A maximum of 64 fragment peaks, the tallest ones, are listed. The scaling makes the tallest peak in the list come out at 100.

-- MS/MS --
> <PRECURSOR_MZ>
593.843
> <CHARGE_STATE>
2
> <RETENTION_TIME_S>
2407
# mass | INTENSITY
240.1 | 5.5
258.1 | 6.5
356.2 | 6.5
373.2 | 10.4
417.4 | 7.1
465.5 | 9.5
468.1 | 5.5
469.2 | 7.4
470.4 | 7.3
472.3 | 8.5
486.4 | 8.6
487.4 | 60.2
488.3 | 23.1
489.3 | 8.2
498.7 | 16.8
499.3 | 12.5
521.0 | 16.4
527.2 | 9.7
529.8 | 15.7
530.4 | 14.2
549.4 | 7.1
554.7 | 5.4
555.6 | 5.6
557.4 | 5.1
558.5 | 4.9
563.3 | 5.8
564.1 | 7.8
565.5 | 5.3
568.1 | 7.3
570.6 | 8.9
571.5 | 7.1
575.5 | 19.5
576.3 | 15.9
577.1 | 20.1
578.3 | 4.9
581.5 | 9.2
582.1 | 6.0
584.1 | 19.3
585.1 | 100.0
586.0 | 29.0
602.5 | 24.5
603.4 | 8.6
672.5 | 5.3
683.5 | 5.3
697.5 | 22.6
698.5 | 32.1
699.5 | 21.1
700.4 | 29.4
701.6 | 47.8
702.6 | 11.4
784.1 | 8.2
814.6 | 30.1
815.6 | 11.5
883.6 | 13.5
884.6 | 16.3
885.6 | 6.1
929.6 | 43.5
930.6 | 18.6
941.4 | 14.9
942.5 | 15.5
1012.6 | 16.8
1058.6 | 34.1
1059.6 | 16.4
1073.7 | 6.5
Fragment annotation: y4+ = 487.4 | y5+ = 602.5 | y6+ = 701.6 | y7+ = 814.6 | y8+ = 929.6 | y8++ = 465.5 | y9+ = 1058.6 | y9++ = 529.8 | b2+ = 258.1 | b3+ = 373.2 | b4+ = 486.4 | b6+ = 700.4 | b8+ = 884.6 | b9+ = 1012.6 | b2-H2O+ = 240.1 | b3-NH3+ = 356.2 | b4-NH3+ = 469.2 | a5+ = 557.4 | precursor-H2O++ = 585.1 | y4+ iso1 = 488.3 | y5+ iso1 = 603.4 | y6+ iso1 = 702.6 | y7+ iso1 = 815.6 | b8+ iso1 = 885.6 | y8+ iso1 = 930.6 | y9+ iso1 = 1059.6
Peptide call: KEDLVDALKR
How sure: 99%
Modifications: none | Chemical formula: C51H91N15O17 | Calculated monoisotopic mass: 1185.6717 Da | Bonds covered: 8 of 9 | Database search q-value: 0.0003 | Measured neutral mass: 1185.671 Da | Order taken from the database: A7-L8

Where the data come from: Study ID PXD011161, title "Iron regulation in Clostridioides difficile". The sample originates from Clostridioides difficile 050-P50-2011. Sample conditions: material: cells (cytoplasmic proteome); genotype: wild type; treatment: low iron; dose: 0.2 µM iron; time: exponential growth phase; medium: Clostridium difficile minimal medium (CDMM). Proteins were subjected to digestion with trypsin. Setup: LTQ Orbitrap Elite, CID. Fragment m/z values are accurate only to about 0.5.